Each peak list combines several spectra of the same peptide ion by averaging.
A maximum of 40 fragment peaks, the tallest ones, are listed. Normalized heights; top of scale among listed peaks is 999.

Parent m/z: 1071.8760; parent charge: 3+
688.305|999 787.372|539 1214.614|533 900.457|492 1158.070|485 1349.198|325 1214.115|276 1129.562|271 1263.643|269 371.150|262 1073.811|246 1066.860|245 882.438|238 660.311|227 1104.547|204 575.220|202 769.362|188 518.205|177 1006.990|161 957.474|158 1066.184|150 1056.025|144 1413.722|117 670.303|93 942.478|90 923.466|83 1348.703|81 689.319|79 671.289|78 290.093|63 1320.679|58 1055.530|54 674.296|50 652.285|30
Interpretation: SDSVEGIVLGFVNEQNRPLNSQNAADALQK, 90%
Mods: none
Molecular formula: C136H221N41O49
Explained intensity: 70%
Order not shown by the fragments: S1-S3, V4-E5, V12-A25, D26-K30
Identified fragments: b3 = 290.093; b4-H2O = 371.150; b5 = 518.205; b6 = 575.220; a7 = 660.311; b7-H2O = 670.303; b7 = 688.305; b7 M+1 = 689.319; b8-H2O = 769.362; b8 = 787.372; b9-H2O = 882.438; b9 = 900.457; b10 = 957.474; y19 2+ = 1055.530; precursor-NH3 3+ = 1066.184; b11 = 1104.547; y22 2+ = 1214.115; y22 2+ M+1 = 1214.614; y23 2+ = 1263.643; b25 2+ = 1320.679; y25 2+ = 1348.703

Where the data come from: The material is from Zea mays. The technique used to fragment the peptides was CID.